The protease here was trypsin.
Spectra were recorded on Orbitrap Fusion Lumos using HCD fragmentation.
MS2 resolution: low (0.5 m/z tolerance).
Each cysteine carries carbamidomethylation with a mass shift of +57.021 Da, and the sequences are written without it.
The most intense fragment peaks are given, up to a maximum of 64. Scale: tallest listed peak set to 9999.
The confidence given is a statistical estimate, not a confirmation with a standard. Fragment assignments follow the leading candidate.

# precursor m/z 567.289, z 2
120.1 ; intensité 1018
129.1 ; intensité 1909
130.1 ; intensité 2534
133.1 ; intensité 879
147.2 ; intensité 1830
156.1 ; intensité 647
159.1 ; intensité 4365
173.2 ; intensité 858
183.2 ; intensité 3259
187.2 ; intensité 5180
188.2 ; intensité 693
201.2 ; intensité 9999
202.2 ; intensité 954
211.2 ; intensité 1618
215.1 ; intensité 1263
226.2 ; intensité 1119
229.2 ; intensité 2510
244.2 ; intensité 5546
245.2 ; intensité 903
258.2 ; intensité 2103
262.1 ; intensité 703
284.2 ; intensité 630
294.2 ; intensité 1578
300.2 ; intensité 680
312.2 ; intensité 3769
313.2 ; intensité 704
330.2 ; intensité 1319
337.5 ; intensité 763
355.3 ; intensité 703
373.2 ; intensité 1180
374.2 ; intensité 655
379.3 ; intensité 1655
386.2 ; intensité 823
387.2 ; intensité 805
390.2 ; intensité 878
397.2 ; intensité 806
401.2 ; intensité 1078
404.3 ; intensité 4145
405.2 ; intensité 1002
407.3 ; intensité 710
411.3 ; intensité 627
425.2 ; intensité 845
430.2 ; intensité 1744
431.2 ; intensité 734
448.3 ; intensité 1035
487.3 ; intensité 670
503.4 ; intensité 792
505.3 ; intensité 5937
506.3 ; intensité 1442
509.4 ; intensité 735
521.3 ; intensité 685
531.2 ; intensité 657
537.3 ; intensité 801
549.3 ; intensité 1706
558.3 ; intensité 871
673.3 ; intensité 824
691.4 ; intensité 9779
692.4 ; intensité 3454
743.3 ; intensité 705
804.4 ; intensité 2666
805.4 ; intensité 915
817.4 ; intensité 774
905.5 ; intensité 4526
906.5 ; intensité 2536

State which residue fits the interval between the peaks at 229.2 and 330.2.
Observed 101.0, residue mass 101.0, matched to threonine (T).

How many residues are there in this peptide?
Length: 9 residues.

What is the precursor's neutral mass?
A neutral mass of 1132.563 Da follows from (m/z − 1.00728) × 2.

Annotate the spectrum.
y1: 147.2
y2: 244.2
y3: 404.3
y4: 505.3
y5: 691.4
y6: 804.4
y7: 905.5
b2: 229.2
b3: 330.2
y1-H2O: 129.1
y1-NH3: 130.1
y2-H2O: 226.2
y3-H2O: 386.2
y4-H2O: 487.3
y5-H2O: 673.3
b2-H2O: 211.2
b3-H2O: 312.2
b4-H2O: 425.2
a2: 201.2
prec-H2O²⁺: 558.3
Imm-W: 159.1
y3 M+1: 405.2
y4 M+1: 506.3
y5 M+1: 692.4
y6 M+1: 805.4
y7 M+1: 906.5

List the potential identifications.
  EVTLWTCPK	99%

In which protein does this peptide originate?
RanBP2-type domain-containing protein (Tb08.4A8.264, Q57UY6), residues 132 to 140.

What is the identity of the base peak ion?
It is a2 at m/z 201.2: the first 2 residues (EV), charge 1+, minus CO.